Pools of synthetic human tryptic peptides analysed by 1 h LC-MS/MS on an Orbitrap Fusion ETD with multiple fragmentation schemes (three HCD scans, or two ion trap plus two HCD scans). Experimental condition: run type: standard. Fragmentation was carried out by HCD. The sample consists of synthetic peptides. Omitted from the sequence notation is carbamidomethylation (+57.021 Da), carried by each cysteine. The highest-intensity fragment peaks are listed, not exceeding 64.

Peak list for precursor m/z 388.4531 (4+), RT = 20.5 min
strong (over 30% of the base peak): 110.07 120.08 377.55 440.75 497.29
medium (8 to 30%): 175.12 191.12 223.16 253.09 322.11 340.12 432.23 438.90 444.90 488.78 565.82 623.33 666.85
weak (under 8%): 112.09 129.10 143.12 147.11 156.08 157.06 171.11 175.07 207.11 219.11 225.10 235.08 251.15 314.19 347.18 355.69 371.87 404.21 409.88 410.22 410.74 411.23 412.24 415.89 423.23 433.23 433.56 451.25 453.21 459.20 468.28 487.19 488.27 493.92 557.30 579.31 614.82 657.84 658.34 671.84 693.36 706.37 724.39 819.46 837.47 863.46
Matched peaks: 175.12 -> y1 +R; 468.28 -> y3 +HR; 355.69 -> y5^2+ +NQ; 412.24 -> y6^2+ +L; 440.75 -> y7^2+ +G; 497.29 -> y8^2+ +I; 565.82 -> y9^2+ +H; 377.55 -> y9^3+; 623.33 -> y10^2+ +D; 415.89 -> y10^3+; 666.85 -> y11^2+ +S; 444.90 -> y11^3+; 493.92 -> y12^3+ +F; 219.11 -> b2 +AF; 314.19 -> y2-17; 451.25 -> y3-17; 579.31 -> y4-17; 693.36 -> y5-17; 347.18 -> y5-17^2+; 863.46 -> y7-17; 432.23 -> y7-17^2+; 488.78 -> y8-17^2+; 557.30 -> y9-17^2+; 614.82 -> y10-17^2+; 657.84 -> y11-18^2+; 658.34 -> y11-17^2+; 191.12 -> a2; 143.12 -> internal IG-28; 171.11 -> internal IG; 223.16 -> internal HI-28; 225.10 -> internal DH-28; 251.15 -> internal HI; 253.09 -> internal DH; 322.11 -> internal SDH-18; 340.12 -> internal SDH; 453.21 -> internal SDHI; 487.19 -> internal FSDH; 110.07 -> imm(H); 112.09 -> imm(R-17); 120.08 -> imm(F)
Candidates:
* AFSDHIGLNQHRR, probability 0.99
Elemental formula: C66H103N25O19
Precursor mass error: -1.9 ppm